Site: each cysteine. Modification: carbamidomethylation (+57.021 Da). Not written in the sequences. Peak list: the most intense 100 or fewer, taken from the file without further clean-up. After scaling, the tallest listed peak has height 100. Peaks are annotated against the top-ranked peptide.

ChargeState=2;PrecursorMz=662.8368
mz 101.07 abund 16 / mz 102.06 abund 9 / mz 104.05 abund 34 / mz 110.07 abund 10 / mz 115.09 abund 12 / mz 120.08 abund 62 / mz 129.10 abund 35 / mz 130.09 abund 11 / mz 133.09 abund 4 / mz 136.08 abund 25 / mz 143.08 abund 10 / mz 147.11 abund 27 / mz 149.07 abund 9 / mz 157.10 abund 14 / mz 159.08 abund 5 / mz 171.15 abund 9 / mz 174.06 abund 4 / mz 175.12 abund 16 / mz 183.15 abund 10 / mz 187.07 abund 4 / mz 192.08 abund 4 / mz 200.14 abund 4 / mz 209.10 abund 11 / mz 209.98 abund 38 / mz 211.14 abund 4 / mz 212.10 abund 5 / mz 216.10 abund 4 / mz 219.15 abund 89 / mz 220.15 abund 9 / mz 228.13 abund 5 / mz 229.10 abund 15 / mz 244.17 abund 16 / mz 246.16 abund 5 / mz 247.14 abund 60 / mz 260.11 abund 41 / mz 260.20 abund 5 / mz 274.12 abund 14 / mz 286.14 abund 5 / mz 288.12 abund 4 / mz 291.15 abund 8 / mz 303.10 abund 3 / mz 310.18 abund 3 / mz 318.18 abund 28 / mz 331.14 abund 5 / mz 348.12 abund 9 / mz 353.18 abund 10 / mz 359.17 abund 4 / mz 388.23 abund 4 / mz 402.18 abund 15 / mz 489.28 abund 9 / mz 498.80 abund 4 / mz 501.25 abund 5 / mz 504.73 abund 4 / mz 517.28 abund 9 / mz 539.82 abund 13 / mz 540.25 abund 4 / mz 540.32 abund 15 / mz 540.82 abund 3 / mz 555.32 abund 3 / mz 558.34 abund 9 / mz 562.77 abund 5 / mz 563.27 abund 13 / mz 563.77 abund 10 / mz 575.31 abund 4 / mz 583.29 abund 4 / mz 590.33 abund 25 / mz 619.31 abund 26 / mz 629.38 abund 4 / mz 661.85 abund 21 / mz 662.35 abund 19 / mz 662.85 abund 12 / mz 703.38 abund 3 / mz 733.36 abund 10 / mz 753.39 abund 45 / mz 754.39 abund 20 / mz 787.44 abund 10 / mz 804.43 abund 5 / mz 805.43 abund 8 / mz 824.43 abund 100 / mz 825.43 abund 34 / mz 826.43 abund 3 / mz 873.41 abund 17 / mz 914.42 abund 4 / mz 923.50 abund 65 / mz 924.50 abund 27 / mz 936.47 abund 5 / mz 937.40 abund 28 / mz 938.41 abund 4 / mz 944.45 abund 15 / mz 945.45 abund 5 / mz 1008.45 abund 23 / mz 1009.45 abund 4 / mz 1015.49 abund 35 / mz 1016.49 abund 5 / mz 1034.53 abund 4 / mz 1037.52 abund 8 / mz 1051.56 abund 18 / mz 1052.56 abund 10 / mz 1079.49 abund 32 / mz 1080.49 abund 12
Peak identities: 175.12 -> y1, 246.16 -> y2, 388.23 -> y4, 489.28 -> y5, 590.33 -> y6, 753.39 -> y7, 824.43 -> y8, 923.50 -> y9, 1051.56 -> y10, 143.08 -> b2, 274.12 -> b3, 402.18 -> b4, 501.25 -> b5, 1034.53 -> y10-NH3, 517.28 -> y10-H2O(2+), 583.29 -> y11-NH3(2+), 115.09 -> a2, 331.14 -> internal-AMQ, 359.17 -> internal-MQV, 101.07 -> imm(Q), 104.05 -> imm(M), 136.08 -> imm(Y), 754.39 -> y7 iso1, 825.43 -> y8 iso1, 826.43 -> y8 iso2, 924.50 -> y9 iso1, 1052.56 -> y10 iso1
Sequences that fit:
- AAMQVAYTTAAAR, very strong
Modifications: none | Elemental formula: C56H93N17O18S | Calculated monoisotopic mass: 1323.6605 Da | Precursor mass error: -1.1 ppm | Intensity explained: 35% | Cleavages seen: 10 of 12 | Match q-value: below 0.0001 | Protein match: Peptidase (H16_A3007, Q0K7D9) | Measured neutral mass: 1323.659 Da | Residues the ladder does not order: none
Probable co-eluting peptide: FVAAGM[+15.9949]NPM[+15.9949]DLK (2+, m/z 663.31): 147.11 -> y1, 247.14 -> b2, 260.20 -> y2, 318.18 -> b3, 619.31 -> y5, 733.36 -> y6, 1008.45 -> y9, 1079.49 -> y10

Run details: Taxonomy: Cupriavidus necator H16. Recorded for this sample: strain: H16 (DSM 428); genome: GCA_000009285.2; material: whole cells; setting: chemostat steady state; medium: minimal medium, ammonium limitation (fructose carbon source); dilution rate: 0.25 per hour. The digest was prepared with trypsin. MS instrument: Q Exactive HF | fragmentation: HCD.